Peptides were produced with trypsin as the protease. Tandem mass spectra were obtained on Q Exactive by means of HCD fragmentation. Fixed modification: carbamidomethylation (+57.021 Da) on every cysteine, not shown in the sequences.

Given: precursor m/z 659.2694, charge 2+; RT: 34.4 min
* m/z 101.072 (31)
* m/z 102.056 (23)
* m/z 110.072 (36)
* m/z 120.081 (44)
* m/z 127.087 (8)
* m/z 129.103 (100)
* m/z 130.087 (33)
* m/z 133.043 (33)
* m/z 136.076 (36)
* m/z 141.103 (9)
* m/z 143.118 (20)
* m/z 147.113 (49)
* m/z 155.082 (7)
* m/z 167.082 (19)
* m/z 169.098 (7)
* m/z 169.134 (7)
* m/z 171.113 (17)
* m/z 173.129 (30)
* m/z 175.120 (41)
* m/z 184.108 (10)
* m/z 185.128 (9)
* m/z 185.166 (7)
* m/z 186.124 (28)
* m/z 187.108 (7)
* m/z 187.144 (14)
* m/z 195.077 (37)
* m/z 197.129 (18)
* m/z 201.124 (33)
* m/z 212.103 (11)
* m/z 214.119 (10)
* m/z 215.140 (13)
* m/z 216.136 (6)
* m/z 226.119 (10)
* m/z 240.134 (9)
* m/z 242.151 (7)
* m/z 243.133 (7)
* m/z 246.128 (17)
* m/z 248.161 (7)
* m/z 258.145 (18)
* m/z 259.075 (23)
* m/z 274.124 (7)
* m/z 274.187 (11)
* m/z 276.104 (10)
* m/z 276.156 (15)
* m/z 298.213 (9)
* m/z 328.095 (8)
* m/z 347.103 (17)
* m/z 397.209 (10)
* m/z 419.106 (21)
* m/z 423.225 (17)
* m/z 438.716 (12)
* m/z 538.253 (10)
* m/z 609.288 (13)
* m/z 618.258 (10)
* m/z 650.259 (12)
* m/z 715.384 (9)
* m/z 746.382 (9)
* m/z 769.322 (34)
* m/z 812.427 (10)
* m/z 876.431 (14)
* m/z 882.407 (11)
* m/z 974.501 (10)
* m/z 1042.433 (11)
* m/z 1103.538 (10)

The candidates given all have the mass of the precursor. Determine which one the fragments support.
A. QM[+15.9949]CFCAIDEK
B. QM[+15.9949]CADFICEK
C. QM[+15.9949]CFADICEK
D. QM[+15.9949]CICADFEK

D - QM[+15.9949]CICADFEK. The b and y ions that match come to 5 for A, 5 for B, 5 for C and 9 for D.

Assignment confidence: confident
Peak labels:
a1 101.072
E immonium 102.056
F immonium 120.081
y1-H2O 129.103
y1-NH3 130.087
C(cam) immonium 133.043
y1 147.113
b2-CH4SO 212.103
y2-H2O 258.145
b2-NH3 259.075
b2 276.104
y2 276.156
internal CAD 347.103
b3-NH3 419.106
y3 423.225
y4 538.253
y5 609.288
parent-H2O^2 650.259
y6 769.322
y7 882.407
y8 1042.433